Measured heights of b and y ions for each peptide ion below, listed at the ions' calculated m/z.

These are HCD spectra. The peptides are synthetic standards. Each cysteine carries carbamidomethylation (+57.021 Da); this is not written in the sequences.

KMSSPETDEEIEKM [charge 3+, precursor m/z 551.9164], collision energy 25
150.0583 62 y1
260.1427 7 b2
260.6436 13 y4²⁺
266.1334 6 b5²⁺
278.1533 72 y2
325.1649 3 y5²⁺
330.6547 27 b6²⁺
347.1747 13 b3
381.1786 20 b7²⁺
389.6862 4 y6²⁺
407.1959 61 y3
434.2068 68 b4
438.6920 14 b8²⁺
447.1997 11 y7²⁺
497.7235 28 y8²⁺
503.2133 15 b9²⁺
520.2800 68 y4
531.2595 21 b5
567.7346 21 b10²⁺
610.7712 15 y10²⁺
624.2767 7 b11²⁺
649.3225 66 y5
660.3021 100 b6
688.7979 7 b12²⁺
761.3498 31 b7
778.3651 44 y6
876.3768 37 b8
893.3921 48 y7
994.4398 37 y8
1005.4194 17 b9
1134.4619 27 b10
1247.5460 8 b11
1376.5886 13 b12

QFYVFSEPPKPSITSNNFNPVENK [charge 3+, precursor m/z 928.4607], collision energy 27
147.1128 2 y1
261.1557 10 y2
276.1343 22 b2
390.1983 6 y3
439.1976 24 b3
538.2660 11 b4
586.3195 22 y5
685.3344 2 b5
700.3624 9 y6
772.3665 2 b6
780.8863 7 y14²⁺
844.9338 2 y15²⁺
847.4308 4 y7
893.4601 4 y16²⁺
901.4091 4 b7
941.9865 100 y17²⁺
961.4738 4 y8
1006.5078 5 y18²⁺
1042.5098 1 b18²⁺
1050.0238 27 y19²⁺
1075.5167 5 y9
1099.5312 1 b19²⁺
1123.5580 52 y20²⁺
1162.5487 6 y10
1173.0923 18 y21²⁺
1254.6239 26 y22²⁺
1263.5964 7 y11
1328.1581 2 y23²⁺
1376.6804 2 y12
1463.7125 2 y13
1560.7653 11 y14

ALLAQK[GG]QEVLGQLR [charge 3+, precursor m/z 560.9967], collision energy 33
175.1190 16 y1
185.1284 54 b2
288.2030 10 y2
293.6872 4 y5²⁺
298.2125 19 b3
369.2496 5 b4
416.2616 9 y3
473.2831 100 y4
497.3082 3 b5
498.7773 2 b8²⁺
586.3671 98 y5
592.8409 14 y9²⁺
656.8702 5 y10²⁺
685.4355 34 y6
692.3888 13 y11²⁺
739.4461 3 b6
748.9308 11 y12²⁺
814.4781 30 y7
867.5047 2 b7
942.5367 24 y8
996.5472 4 b8
1095.6157 2 b9
1184.6746 9 y9

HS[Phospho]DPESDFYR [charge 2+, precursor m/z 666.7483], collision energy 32
175.1190 9 y1
305.0645 11 b2
338.1823 3 y2
420.0915 12 b3
457.2061 1 y7²⁺
485.2507 24 y3
600.2776 2 y4
646.1868 1 b5
687.3097 10 y5
816.3522 3 y6
848.2458 3 b7
913.4050 100 y7
995.3142 1 b8
1028.4320 14 y8
1195.4303 6 y9

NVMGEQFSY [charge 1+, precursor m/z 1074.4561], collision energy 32
182.0812 13 y1
214.1186 100 b2
269.1132 30 y2
345.1591 59 b3
402.1806 27 b4
416.1816 13 y3
531.2231 47 b5
544.2402 10 y4
659.2817 23 b6
806.3502 18 b7
861.3447 6 y7
893.3822 2 b8

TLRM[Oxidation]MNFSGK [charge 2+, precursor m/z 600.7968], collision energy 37
147.1128 78 y1
204.1343 100 y2
215.1390 13 b2
291.1663 69 y3
371.2401 16 b3
382.1831 10 b6²⁺
438.2347 15 y4
518.2755 15 b4
552.2776 10 y5
649.3160 10 b5
683.3181 8 y6
763.3589 34 b6
910.4274 12 b7
986.4547 5 y8
997.4594 12 b8
1054.4808 5 b9

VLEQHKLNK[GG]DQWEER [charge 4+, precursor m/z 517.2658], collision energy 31
175.1190 13 y1
213.1598 20 b2
304.1616 33 y2
310.1454 4 y4²⁺
342.2024 2 b3
374.1747 2 y5²⁺
433.2041 47 y3
470.2609 2 b4
483.2599 56 b11³⁺
532.9341 8 y11³⁺
552.7571 5 y7²⁺
575.6203 7 y12³⁺
618.6345 49 y13³⁺
619.2834 65 y4
656.3292 100 y14³⁺
660.3569 6 b10²⁺
666.3206 9 y9²⁺
724.3862 6 b11²⁺
747.3420 18 y5
798.8975 30 y11²⁺
862.3690 12 y6
862.9268 7 y12²⁺
927.4481 3 y13²⁺
1104.5068 3 y7